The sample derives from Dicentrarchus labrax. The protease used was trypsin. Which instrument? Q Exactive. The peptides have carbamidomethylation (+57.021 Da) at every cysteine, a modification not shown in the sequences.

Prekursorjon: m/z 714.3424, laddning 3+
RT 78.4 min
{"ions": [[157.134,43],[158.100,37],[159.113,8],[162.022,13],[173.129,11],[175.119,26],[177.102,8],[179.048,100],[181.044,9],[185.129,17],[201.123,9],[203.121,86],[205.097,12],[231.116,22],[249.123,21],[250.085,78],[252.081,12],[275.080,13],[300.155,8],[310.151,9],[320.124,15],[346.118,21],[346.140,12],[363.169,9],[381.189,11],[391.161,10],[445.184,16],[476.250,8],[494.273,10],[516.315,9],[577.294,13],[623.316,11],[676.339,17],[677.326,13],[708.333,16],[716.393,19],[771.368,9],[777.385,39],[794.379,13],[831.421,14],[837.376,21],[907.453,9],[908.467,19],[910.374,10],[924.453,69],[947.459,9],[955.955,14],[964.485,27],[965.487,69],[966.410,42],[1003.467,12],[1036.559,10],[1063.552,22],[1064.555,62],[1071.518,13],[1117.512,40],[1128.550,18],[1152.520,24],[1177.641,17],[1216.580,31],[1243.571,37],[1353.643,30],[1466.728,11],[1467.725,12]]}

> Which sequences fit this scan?
MVNCAVIHVNGDDAEEVLR, 99%

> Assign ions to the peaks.
175.12 is y(1), 203.12 is a(2), 231.12 is b(2), 346.12 is int NCA, 445.18 is int VNCA, 516.32 is y(4), 677.33 is y(12)^2, 708.33 is p-H2O^3, 716.39 is y(6), 831.42 is y(7), 955.96 is y(17)^2, 1003.47 is y(9), 1117.51 is y(10), 1216.58 is y(11), 1353.64 is y(12), 1466.73 is y(13), 1467.73 is y(13) M+1